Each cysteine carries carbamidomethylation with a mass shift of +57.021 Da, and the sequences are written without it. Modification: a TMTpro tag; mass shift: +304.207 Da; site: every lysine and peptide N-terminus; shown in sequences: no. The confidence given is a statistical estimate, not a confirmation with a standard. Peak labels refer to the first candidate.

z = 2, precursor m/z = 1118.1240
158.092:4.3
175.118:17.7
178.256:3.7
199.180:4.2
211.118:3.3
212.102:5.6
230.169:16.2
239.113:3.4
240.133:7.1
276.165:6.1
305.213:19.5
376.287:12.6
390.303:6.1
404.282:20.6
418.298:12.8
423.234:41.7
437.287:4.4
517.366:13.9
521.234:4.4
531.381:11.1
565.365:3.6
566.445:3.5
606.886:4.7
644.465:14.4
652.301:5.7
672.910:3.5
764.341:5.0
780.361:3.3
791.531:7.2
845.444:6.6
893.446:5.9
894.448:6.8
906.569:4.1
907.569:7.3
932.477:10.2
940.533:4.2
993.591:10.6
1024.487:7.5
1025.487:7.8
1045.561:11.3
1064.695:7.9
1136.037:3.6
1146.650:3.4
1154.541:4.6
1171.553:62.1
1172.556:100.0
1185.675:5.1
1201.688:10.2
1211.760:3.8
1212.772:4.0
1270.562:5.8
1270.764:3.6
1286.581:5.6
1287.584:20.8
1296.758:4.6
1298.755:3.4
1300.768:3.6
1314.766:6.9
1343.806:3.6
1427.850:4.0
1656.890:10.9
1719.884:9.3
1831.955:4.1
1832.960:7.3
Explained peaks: 175.118 y1, 276.165 y2, 423.234 y3, 652.301 y6, 780.361 y7, 893.446 y8, 1024.487 y9, 1171.553 y10, 1286.581 y11, 1831.955 y13, 404.282 b1, 517.366 b2, 1064.695 b4, 1211.760 b5, 158.092 y1-NH3, 521.234 y4-NH3, 376.287 a1, 305.213 intact tag, 1025.487 y9 isotope, 1212.772 b5 isotope, 1832.960 y13 isotope
First choice: VIKDFMIQGGDFTR
Probability correct: 99%
Runners-up: none in contention
Modified residues: only the fixed ones | Molecular formula: C89[13C]14H165N21[15N]4O27S | Matched intensity: 41% | Cleavages seen: 11 of 13 | Protein match: Peptidyl-prolyl cis-trans isomerase B (PPIB, P23284) | Residues: 96-109 | Stretches of unproven order: G9-D11

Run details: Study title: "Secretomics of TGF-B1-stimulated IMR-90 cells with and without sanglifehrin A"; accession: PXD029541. The sample is from Homo sapiens. The sample: strain: IMR-90; material: lung fibroblast culture supernatant (secretome); method: TMT multiplexed, Orbitrap Fusion Lumos; extract: tryptic peptides. The peptides result from digestion with trypsin.